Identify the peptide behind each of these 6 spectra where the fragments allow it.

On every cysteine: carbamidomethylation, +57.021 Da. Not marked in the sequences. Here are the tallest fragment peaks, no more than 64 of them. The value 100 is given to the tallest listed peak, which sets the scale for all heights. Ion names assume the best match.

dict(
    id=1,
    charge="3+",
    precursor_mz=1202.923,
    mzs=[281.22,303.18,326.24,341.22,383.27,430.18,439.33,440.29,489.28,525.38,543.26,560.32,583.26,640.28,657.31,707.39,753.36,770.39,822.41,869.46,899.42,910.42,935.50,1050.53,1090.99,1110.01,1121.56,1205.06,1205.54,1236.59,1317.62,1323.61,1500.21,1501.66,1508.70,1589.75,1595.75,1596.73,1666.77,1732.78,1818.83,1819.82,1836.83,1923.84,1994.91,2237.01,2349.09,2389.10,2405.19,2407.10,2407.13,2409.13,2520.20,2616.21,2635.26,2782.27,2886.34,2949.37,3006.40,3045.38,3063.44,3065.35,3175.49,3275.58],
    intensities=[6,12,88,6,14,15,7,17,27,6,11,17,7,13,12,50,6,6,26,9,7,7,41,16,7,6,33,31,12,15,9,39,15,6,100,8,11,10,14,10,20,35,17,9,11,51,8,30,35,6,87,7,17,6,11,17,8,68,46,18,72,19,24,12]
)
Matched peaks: no assignments
Match: no reliable match

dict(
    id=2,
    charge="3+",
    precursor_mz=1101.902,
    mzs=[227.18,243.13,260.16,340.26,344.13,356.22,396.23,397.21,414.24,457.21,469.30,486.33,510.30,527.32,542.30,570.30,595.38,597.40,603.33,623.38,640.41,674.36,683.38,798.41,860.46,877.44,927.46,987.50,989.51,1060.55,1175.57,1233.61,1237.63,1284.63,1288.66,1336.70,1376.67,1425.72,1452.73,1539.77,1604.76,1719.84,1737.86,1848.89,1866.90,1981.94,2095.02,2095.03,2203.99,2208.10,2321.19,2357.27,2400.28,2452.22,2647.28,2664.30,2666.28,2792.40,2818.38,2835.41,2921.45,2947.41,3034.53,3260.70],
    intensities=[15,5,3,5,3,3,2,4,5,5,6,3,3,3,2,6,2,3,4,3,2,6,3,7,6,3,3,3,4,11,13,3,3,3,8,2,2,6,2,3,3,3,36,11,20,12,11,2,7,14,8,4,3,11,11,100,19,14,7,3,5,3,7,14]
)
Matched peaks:
2664.30: y23
1737.86: y15
1866.90: y16
227.18: b2
2208.10: y19
1175.57: y10
1981.94: y17
1060.55: y9
2095.02: y18
1848.89: y16-H2O
2647.28: y23-NH3
2452.22: y21
1288.66: y11
2321.19: y20
2818.38: y24-NH3
860.46: y7
469.30: b4
1425.72: y12
674.36: y5
570.30: internal PDMLL
457.21: internal PDML
414.24: internal LEK(carb)
340.26: b3
243.13: internal LE
989.51: y8
603.33: y4
344.13: internal PDM
527.32: internal LLEK(carb)
683.38: internal PDMLLL
1539.77: y13
623.38: b5-NH3
356.22: internal LLE
1719.84: y15-H2O
2947.41: y25-NH3
2835.41: y24
396.23: internal LEK(carb)-H2O
640.41: b5
Match: LLLEK(carb)PDMLLLDEPTNHLDAESVAWLER
Reliability: 90%
Calculated mass: 3302.6857 Da
Intensity explained: 75%
Residues whose order the peaks leave open: P6-D7, P14-T15, S22-V23, W25-R28

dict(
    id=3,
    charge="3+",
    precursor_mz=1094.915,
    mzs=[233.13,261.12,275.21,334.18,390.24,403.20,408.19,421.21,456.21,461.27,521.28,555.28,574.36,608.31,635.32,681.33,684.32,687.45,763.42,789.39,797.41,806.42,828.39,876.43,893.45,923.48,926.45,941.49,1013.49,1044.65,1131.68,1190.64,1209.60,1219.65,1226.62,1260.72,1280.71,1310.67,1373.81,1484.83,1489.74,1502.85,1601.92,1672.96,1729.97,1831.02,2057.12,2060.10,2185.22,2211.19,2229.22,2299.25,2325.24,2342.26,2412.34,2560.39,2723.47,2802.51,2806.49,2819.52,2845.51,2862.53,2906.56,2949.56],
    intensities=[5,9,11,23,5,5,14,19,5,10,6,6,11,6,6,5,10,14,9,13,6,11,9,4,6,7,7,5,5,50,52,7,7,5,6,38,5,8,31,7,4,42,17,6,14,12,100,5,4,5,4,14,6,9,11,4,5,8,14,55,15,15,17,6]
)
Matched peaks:
2057.12: y19
1131.68: y10
1044.65: y9
1502.85: y13
1260.72: y11
1373.81: y12
334.18: b3
421.21: b4
1601.92: y14
2862.53: y25
2845.51: y25-NH3
687.45: y6
408.19: internal PYF
1729.97: y16
1831.02: y17
574.36: y5
806.42: internal PYFINK(carb)
275.21: y2
461.27: y4
2342.26: y21
261.12: internal PY
828.39: b7
1484.83: y13-H2O
1209.60: b10-NH3
555.28: internal PETGAV
521.28: internal PYFI
635.32: internal PYFIN
2325.24: y21-NH3
1226.62: b10
2949.56: y26
1672.96: y15
403.20: b4-H2O
456.21: internal PETGA
2211.19: y20-NH3
233.13: internal PY-CO
941.49: b8
390.24: y3
681.33: b6
Match: GYLSPYFINK(carb)PETGAVELESPFILLADKK
Reliability: 90%
Calculated mass: 3281.7224 Da
Intensity explained: 72%
Residues whose order the peaks leave open: G1-L3, P5-Y6, N9-K10, P11-E12, P21-I23

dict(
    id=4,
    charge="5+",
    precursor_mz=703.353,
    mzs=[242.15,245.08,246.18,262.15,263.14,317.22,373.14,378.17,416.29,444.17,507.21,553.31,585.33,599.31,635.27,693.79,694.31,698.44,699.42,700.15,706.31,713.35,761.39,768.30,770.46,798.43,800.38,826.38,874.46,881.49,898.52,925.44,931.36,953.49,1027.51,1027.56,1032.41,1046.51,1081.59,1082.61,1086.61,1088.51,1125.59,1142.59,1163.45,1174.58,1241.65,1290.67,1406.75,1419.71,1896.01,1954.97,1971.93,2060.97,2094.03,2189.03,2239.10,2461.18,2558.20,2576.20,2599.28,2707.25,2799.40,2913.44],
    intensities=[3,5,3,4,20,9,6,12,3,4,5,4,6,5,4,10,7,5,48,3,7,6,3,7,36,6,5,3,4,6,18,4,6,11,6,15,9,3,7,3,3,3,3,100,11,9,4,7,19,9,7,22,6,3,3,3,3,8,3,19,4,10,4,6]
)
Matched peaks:
1954.97: y20
953.49: y9
1174.58: b10
1081.59: y10
713.35: b6
2913.44: y28
1027.51: b9
1971.93: b19-H2O
800.38: b7
599.31: b5
2599.28: y25
2799.40: y27
2189.03: b21
2239.10: y22
1046.51: y21^2
2060.97: b20
246.18: y2
Match: HNLPHNSLNFVFHGGSGSSAQEIKDSVSYGVVK as its M+1 isotope
Reliability: 90%
Calculated mass: 3510.7280 Da
Intensity explained: 18%
Residues whose order the peaks leave open: H1-H5, G14-A20, E22-I23, D25-V31, V32-K33

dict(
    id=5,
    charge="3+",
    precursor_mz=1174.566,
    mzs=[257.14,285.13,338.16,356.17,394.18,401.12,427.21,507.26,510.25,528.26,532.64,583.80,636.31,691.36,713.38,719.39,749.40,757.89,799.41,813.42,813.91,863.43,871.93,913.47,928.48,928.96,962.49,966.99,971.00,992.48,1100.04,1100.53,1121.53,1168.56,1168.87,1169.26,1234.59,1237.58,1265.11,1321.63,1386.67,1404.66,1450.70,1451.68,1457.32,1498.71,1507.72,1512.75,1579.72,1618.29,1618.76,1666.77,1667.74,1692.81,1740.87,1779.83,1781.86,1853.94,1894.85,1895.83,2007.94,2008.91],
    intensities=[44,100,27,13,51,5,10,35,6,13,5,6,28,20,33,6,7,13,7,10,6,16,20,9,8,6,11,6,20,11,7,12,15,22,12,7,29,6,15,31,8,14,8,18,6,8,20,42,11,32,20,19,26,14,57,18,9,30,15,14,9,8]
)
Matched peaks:
285.13: b2
1740.87: b16
394.18: y3
257.14: a2
1512.75: b14
507.26: y4
713.38: b7
1618.29: y29^2
1321.63: y11
1853.94: b17
1234.59: y10
636.31: y5
338.16: b3-H2O
691.36: b13^2
971.00: b18^2
1666.77: y14
1779.83: y15
863.43: y7
1121.53: y9
1894.85: y16
528.26: b5
356.17: b3
992.48: y8
1579.72: y13
962.49: b18-NH3^2
427.21: b4
813.42: b15^2
2007.94: y17
1498.71: b27-NH3^2
1100.04: b20^2
749.40: y6
510.25: b5-H2O
Match: HFAATGKPLFSSHMIDLSEESLEENIEICSK as its M+2 isotope
Reliability: 99%
Calculated mass: 3518.6698 Da
Intensity explained: 70%
Residues whose order the peaks leave open: H1-F2, G6-K7, P8-H13, C29-K31

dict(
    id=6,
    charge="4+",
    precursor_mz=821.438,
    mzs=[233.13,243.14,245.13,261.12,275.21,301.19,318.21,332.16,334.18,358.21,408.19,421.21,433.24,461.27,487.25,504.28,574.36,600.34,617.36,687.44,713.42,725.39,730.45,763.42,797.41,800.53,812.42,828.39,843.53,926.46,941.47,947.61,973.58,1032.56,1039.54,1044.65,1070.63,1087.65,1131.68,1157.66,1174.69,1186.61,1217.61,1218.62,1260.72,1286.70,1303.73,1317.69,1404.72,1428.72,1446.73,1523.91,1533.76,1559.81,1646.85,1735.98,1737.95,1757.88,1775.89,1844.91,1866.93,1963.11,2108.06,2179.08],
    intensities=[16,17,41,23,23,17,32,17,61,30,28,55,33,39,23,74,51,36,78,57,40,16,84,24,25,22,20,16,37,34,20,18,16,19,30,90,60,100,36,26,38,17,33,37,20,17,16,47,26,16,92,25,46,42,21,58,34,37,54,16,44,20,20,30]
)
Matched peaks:
1087.65: y9
730.45: y6
617.36: y5
504.28: y4
334.18: b3
1070.63: y9-NH3
421.21: b4
1866.93: b17
1559.81: b28-H2O^2
245.13: internal PF
713.42: y6-NH3
1174.69: y10
843.53: y7
600.34: y5-NH3
433.24: y3
318.21: y2
358.21: internal PFI
2179.08: b20-NH3
408.19: internal PYF
1157.66: y10-NH3
763.42: internal PYFINK
487.25: y4-NH3
261.12: internal PY
941.47: b8
1286.70: y11-NH3
301.19: y2-NH3
243.14: internal EL
332.16: internal SPF
233.13: internal PY-CO
1303.73: y11
828.39: b7
973.58: y8-NH3
Match: GYLSPYFINKPETGAVELESPFILLADK(carb)K
Reliability: 90%
Calculated mass: 3281.7224 Da
Intensity explained: 52%
Residues whose order the peaks leave open: G1-L3, P5-F7, N9-E17, P21-F22, K28-K29

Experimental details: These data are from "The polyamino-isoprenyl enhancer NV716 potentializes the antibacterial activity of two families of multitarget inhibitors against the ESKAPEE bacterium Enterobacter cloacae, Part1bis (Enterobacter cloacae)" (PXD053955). The origin of the sample is Enterobacter cloacae. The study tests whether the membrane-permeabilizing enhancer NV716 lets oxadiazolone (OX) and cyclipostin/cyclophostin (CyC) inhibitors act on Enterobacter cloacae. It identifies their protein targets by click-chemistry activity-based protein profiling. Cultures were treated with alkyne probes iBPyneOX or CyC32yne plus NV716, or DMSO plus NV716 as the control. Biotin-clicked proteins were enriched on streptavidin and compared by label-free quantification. Protein cleavage by trypsin. Data acquired on Q Exactive Plus. The software merged each recognised isotope cluster into one peak at charge 1.